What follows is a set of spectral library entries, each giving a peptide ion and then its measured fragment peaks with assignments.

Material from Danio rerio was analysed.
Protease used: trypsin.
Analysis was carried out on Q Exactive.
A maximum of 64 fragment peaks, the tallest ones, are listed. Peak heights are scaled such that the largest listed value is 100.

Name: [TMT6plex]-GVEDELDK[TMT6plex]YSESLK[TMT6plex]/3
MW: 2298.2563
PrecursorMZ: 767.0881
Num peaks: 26
150.367 4
175.157 5
188.159 6
230.170 100 intact tag
287.192 13 b1
359.267 4
376.276 32 y1
386.259 11 b2
473.329 15
503.221 4
515.302 5 b3
576.393 13 y3
589.391 4
630.332 25 b4
645.384 5
656.898 7 y7^2+
672.873 8 b8^2+
705.433 4 y4
759.371 5 b5
792.465 7 y5
850.679 4
886.519 18
987.481 20 b7
1071.569 7
1072.073 15
1155.660 5
Match confidence: secure